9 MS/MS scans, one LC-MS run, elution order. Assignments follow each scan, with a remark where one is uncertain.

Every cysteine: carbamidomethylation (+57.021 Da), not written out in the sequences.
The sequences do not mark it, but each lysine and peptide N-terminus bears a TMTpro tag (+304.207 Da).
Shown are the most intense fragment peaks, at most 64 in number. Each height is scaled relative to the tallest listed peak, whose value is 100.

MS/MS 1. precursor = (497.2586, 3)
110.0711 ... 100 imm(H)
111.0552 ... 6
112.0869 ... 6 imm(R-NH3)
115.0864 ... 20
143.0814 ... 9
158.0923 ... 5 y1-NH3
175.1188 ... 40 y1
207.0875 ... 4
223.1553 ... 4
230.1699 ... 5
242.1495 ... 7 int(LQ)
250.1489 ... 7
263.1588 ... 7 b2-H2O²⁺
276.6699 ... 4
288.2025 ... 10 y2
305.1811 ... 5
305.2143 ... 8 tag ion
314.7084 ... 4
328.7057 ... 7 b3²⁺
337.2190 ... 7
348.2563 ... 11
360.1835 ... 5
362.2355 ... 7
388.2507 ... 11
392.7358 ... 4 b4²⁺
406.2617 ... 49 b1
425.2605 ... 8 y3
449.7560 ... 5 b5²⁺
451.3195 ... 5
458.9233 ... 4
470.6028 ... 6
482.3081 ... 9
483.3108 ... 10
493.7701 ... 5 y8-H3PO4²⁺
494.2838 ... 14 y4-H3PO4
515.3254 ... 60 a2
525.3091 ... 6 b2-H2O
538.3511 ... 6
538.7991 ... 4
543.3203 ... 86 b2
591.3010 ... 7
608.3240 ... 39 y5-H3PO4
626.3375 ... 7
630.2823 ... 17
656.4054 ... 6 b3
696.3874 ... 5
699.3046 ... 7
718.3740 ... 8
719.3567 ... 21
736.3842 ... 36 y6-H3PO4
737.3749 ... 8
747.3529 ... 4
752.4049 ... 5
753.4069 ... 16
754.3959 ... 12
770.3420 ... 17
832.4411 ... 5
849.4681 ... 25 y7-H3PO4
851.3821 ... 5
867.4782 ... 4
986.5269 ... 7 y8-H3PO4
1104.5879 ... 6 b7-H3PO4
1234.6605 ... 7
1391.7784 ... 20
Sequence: THLQNS[Phospho]HLR
Confidence: confident, 99%
Close rivals: n/a
Mass error: +1.1 ppm
Neutral mass: 1488.754 Da

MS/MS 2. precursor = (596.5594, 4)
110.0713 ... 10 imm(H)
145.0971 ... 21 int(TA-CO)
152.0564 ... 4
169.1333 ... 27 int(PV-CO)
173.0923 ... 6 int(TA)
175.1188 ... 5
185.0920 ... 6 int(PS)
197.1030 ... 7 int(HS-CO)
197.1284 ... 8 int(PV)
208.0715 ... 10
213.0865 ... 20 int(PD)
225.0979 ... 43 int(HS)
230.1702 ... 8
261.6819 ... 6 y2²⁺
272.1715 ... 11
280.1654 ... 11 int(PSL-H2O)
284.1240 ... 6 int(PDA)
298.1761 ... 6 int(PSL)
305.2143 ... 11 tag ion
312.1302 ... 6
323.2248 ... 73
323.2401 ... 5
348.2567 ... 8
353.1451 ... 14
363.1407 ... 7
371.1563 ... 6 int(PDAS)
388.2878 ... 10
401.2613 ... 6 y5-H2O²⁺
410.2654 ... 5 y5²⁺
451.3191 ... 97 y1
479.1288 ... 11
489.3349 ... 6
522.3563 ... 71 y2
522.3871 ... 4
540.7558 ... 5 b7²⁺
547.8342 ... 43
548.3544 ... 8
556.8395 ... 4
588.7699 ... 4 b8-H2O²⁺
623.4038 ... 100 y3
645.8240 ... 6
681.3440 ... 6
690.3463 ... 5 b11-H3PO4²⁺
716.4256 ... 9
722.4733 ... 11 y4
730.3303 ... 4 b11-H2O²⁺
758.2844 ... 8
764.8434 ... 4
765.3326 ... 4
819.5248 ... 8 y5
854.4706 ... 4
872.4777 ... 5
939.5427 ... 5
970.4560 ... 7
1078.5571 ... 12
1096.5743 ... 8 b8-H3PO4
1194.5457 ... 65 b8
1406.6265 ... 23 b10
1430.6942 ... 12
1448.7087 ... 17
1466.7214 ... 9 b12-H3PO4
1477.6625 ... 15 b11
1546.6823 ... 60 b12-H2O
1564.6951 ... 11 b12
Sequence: SHSS[Phospho]PSLNPDASPVTAK
Confidence: leaning, 70%
Close rivals: SHS[Phospho]SPSLNPDASPVTAK [doubtful, 15%]; SHSSPS[Phospho]LNPDASPVTAK [doubtful, 5%]
Protein: Pleckstrin and Sec7 domain containing 3 (Psd3, A0A8I5Y8H6)
Protein positions: 1257-1273
Neutral mass: 2382.208 Da

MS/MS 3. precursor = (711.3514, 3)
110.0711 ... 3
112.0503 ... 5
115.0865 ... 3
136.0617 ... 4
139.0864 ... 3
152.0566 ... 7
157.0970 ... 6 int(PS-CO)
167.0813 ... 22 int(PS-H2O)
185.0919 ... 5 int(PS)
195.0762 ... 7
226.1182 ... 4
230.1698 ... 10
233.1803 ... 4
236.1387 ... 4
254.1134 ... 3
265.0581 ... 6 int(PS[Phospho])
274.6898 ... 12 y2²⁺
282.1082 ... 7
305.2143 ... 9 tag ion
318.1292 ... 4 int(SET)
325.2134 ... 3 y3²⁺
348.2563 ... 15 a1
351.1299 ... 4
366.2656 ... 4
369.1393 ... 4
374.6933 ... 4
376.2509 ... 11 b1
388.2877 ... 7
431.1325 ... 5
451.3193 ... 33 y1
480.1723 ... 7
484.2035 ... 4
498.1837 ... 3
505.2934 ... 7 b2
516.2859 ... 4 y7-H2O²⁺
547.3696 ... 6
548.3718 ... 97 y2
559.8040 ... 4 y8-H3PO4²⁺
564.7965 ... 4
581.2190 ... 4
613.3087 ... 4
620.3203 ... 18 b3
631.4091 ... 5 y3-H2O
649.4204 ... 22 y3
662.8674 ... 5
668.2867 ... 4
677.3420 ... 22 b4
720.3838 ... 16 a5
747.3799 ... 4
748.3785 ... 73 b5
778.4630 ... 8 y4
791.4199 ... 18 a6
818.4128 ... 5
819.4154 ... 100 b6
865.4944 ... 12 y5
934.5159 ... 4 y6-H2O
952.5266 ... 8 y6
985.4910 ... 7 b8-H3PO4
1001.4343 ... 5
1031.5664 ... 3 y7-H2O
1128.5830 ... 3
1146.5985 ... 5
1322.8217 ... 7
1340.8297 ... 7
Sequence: AEDGAAPS[Phospho]PSSETPK
Confidence: fairly confident, 90%
Close rivals: AEDGAAPSPS[Phospho]SETPK [doubtful, 10%]
Mass error: -0.4 ppm
Protein: Myristoylated alanine-rich C-kinase substrate (Marcks, P30009)
Protein positions: 131-145
Neutral mass: 2131.032 Da

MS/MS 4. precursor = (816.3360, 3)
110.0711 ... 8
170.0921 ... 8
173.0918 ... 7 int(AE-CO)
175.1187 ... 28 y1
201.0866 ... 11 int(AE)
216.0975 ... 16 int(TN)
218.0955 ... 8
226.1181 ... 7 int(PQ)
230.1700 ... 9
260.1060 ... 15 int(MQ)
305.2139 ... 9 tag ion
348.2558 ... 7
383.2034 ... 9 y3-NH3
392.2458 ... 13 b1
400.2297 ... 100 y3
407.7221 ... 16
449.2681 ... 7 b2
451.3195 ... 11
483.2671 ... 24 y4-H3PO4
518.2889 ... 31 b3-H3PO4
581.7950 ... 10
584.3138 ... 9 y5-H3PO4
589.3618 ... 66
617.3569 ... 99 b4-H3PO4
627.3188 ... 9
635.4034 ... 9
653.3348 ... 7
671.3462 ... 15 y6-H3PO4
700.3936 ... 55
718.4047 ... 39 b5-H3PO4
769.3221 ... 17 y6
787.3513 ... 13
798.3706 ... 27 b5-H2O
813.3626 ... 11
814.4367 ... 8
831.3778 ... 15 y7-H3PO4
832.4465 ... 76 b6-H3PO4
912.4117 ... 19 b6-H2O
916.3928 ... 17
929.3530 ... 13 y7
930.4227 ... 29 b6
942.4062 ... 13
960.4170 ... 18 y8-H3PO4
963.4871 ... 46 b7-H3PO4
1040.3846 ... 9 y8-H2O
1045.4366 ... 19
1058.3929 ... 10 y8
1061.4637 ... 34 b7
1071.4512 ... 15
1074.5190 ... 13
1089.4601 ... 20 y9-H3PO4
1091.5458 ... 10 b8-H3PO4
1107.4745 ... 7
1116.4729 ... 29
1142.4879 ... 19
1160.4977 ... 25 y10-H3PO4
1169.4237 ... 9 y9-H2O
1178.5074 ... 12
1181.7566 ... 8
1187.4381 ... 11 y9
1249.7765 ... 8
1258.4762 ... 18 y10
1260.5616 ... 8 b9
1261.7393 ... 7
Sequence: SGS[Phospho]VTNMQAEECSTT[Phospho]PQR
Confidence: confident, 98%
Close rivals: n/a
Mass error: -0.2 ppm
Protein: Serine/arginine repetitive matrix 2 (Srrm2, A0A8I6A2Y2)
Protein positions: 826-843
Neutral mass: 2445.986 Da

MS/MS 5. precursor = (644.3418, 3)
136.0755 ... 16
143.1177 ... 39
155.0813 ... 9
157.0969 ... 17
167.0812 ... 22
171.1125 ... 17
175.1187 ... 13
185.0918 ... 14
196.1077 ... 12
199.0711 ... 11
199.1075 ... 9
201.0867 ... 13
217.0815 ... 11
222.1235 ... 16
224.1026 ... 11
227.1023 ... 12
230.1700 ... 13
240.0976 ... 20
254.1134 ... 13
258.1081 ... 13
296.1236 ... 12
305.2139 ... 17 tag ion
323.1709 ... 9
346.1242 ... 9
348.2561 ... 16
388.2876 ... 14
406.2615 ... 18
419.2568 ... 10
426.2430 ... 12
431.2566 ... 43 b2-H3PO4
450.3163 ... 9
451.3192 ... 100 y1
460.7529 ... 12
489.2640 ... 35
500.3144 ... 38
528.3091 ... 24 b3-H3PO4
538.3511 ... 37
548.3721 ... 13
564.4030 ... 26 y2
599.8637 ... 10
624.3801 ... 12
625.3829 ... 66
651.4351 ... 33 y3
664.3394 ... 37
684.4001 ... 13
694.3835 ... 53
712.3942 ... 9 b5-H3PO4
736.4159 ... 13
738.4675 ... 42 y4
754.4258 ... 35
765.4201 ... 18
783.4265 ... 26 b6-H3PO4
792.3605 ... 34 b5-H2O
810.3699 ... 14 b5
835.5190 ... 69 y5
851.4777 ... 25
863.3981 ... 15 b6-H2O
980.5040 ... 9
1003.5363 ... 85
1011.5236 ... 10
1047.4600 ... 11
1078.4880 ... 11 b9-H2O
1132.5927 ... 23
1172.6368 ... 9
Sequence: GS[Phospho]PPSAAGSPSSLK
Confidence: confident, 99%
Close rivals: n/a
Mass error: -1.2 ppm
Protein: Kruppel-like factor 3 (Basic) (Mapped), isoform CRA_b (Klf3, A6JDG0)
Protein positions: 70-83
Neutral mass: 1930.004 Da

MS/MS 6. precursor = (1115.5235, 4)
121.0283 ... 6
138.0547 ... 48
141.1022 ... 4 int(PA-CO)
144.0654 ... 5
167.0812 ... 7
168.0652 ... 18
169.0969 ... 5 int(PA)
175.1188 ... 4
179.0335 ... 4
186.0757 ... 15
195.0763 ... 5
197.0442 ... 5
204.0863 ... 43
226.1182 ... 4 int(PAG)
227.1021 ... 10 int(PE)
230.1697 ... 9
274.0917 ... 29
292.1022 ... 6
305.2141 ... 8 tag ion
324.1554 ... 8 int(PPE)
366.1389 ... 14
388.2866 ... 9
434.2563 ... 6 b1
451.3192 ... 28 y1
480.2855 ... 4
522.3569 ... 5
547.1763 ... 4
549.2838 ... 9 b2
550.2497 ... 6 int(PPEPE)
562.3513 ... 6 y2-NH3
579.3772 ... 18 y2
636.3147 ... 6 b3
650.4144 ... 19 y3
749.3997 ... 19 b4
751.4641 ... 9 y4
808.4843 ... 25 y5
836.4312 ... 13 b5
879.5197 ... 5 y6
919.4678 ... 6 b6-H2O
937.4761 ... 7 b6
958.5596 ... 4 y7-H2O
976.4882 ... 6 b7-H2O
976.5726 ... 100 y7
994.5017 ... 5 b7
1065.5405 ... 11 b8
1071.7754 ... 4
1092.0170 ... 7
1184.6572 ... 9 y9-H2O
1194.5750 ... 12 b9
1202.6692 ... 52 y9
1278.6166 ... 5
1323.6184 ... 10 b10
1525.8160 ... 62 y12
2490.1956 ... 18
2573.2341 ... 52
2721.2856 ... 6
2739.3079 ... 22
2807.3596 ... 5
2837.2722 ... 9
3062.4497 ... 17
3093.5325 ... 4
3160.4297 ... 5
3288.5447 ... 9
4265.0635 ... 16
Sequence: EDSLSTGAEENTSNSTEKT[Phospho]PS[Phospho]PPEPEPAGTAQK
Confidence: doubtful, 20%
Close rivals: EDSLSTGAEENTS[Phospho]NSTEKTPS[Phospho]PPEPEPAGTAQK [doubtful, 15%]; EDSLSTGAEENTSNS[Phospho]TEKTPS[Phospho]PPEPEPAGTAQK [doubtful, 10%]; EDSLSTGAEENTS[Phospho]NSTEKT[Phospho]PSPPEPEPAGTAQK [doubtful, 10%]
Neutral mass: 4458.065 Da

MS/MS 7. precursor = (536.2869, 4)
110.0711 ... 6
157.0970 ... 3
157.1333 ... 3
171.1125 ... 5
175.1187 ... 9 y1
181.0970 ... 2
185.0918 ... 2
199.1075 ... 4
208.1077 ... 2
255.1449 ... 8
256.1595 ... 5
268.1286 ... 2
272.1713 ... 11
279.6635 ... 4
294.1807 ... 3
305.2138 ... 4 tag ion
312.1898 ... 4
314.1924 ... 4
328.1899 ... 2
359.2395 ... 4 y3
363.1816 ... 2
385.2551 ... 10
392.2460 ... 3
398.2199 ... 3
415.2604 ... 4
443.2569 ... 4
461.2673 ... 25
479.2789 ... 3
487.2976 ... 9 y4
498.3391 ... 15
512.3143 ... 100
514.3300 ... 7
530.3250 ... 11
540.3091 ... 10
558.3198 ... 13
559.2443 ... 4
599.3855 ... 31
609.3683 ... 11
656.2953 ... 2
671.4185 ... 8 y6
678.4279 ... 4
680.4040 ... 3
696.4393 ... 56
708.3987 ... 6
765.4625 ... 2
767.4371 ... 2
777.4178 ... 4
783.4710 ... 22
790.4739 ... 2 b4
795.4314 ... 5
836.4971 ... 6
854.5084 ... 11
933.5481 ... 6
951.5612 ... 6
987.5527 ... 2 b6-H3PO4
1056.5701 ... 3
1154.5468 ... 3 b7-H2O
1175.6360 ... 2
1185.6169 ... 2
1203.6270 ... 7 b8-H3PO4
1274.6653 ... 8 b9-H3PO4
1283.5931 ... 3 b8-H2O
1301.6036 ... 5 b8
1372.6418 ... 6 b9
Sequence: LRTDS[Phospho]QSEAVAIQAIR
Confidence: leaning, 80%
Close rivals: LRTDSQS[Phospho]EAVAIQAIR [doubtful, 10%]
Protein: Arf-GAP with GTPase, ANK repeat and PH domain-containing protein 2 (Agap2, Q8CGU4)
Protein positions: 917-932
Neutral mass: 2141.118 Da

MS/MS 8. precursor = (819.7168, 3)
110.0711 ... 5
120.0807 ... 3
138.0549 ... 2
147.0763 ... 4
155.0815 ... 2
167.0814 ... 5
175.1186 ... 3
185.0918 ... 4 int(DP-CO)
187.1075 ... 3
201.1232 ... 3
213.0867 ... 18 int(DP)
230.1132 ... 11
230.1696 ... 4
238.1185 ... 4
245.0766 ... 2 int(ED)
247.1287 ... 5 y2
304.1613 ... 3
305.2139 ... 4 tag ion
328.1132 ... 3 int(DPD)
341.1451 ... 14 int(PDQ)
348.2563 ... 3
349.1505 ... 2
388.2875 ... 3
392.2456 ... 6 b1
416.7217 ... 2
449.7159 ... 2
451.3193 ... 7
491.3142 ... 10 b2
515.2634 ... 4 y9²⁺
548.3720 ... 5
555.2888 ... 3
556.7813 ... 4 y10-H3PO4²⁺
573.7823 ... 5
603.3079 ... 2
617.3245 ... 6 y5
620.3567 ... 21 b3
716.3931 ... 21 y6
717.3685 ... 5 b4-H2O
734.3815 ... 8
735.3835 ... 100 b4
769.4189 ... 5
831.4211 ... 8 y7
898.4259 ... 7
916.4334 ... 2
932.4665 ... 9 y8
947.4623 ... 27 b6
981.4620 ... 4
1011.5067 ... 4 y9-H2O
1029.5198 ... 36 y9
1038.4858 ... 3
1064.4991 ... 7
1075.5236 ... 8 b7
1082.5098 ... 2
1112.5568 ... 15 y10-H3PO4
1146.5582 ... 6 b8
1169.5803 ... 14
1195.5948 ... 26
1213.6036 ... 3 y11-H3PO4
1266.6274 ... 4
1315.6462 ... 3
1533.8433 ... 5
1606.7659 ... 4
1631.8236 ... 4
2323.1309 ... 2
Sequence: SVEDPDQATT[Phospho]PTDVRDVDL
Confidence: confident, 99%
Close rivals: n/a
Mass error: +0.2 ppm
Protein: G1/S-specific cyclin-D2 (Ccnd2, Q04827)
Protein positions: 270-288
Neutral mass: 2456.129 Da

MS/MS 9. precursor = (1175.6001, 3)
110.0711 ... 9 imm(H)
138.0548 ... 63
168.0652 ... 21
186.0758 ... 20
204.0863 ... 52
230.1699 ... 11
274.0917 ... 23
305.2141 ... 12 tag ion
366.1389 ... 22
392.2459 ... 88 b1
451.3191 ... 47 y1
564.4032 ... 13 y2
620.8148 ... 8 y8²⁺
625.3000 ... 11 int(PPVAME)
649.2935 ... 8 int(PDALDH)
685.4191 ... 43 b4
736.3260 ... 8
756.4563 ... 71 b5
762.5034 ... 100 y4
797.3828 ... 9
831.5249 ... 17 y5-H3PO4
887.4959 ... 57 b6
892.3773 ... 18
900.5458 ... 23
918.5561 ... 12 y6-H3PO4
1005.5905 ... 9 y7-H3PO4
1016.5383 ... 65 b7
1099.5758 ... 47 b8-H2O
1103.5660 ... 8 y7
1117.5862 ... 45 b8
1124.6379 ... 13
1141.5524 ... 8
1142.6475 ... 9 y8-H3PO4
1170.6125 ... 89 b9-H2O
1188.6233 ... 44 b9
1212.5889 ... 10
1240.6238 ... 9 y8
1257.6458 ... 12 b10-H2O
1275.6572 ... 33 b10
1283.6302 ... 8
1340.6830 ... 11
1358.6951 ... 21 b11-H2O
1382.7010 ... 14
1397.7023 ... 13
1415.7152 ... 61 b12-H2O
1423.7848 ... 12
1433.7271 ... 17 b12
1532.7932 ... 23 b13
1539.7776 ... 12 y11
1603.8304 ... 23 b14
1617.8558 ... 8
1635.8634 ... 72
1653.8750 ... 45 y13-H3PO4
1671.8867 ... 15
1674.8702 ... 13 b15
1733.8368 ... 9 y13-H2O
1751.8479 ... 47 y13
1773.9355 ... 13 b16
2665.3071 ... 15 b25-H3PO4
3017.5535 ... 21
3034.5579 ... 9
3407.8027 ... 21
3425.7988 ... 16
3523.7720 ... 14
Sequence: SPPVAMETASTGVAAVPDALDHSSS[Phospho]PTLK
Confidence: tentative, 60%
Close rivals: SPPVAMETASTGVAAVPDALDHS[Phospho]SSPTLK [doubtful, 35%]
Protein: Reticulon-1 (Rtn1, Q64548)
Protein positions: 68-96
Neutral mass: 3523.778 Da

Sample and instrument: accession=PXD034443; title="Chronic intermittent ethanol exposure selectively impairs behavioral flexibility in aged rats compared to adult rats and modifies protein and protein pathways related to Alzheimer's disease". Sample from Rattus norvegicus. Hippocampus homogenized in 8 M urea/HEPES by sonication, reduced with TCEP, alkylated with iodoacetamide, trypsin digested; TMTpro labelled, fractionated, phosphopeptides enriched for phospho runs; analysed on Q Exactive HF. Sample details: material: hippocampus; time: aged (70 weeks old at start); extract: phosphopeptide enrichment; tmt mix: ethanol gavage and water gavage rats; fraction: 11. Protease: trypsin. Instrument used: Q Exactive HF.